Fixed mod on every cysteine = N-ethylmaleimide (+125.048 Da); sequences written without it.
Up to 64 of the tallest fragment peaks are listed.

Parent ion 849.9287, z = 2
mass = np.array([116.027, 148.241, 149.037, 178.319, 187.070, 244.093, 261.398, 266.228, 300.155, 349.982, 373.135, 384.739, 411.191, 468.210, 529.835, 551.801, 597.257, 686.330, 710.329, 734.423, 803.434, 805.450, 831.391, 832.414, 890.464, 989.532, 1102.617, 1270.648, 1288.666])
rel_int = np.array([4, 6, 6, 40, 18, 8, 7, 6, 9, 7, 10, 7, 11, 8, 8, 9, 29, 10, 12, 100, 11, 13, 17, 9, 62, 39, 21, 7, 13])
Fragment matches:
- 187.070: int(GE)
- 244.093: int(GEG)
- 300.155: int(LGE)
- 373.135: int(GEGE)
- 411.191: b4
- 468.210: b5
- 551.801: y9²⁺
- 597.257: b6
- 710.329: b7
- 803.434: y6
- 890.464: y7
- 989.532: y8
- 1102.617: y9
- 1270.648: y11-H2O
- 1288.666: y11
Putative peptide: (-17.03)-QLGEGELVSEEELRK
Est. probability: 90%
Modified residues: cyclisation to pyroglutamate on the N-terminus | Molecular formula: C72H119N19O28 | Theoretical neutral mass: 1697.8472 Da | Precursor mass error: -2.6 ppm | Matched intensity: 53% | Bond coverage: 6 of 14 | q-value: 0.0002 | Residues whose order the peaks leave open: Q1-E4, E10-K15

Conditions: The study's record names Yarrowia lipolytica and Rhodotorula toruloides. enzyme=trypsin. Fragmentation | HCD.